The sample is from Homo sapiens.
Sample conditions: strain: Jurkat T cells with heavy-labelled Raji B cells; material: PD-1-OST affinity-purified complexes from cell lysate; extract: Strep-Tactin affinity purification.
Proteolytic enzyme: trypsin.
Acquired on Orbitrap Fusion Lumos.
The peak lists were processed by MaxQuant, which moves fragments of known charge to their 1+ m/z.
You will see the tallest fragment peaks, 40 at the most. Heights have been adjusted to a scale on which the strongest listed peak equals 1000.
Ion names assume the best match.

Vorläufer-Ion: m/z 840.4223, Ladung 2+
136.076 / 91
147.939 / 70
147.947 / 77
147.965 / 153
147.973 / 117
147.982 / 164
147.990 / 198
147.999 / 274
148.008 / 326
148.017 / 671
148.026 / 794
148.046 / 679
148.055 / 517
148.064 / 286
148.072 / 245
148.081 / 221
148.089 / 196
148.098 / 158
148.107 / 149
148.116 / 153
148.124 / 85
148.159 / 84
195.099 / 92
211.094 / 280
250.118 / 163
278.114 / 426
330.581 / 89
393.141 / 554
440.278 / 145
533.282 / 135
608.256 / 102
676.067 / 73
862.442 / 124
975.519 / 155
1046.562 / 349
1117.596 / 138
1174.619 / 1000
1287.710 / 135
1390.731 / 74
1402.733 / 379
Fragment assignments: 533.282 y4, 862.442 y7, 975.519 y8, 1046.562 y9, 1117.596 y10, 1174.619 y11, 1287.710 y12, 1402.733 y13, 278.114 b2, 393.141 b3, 250.118 a2, 136.076 Y immonium
Leading candidate: NYDIGAALDTIQYSK[+8.0142] (confident)
Intensity explained: 36%; Cleavages seen: 8 of 14; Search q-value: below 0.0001; Protein match: Sequestosome-1 (SQSTM1, Q13501); Species: Homo sapiens; Neutral mass: 1678.830 Da; Order not fixed by the main ion series: N1-Y2, D9-I11, Q12-K15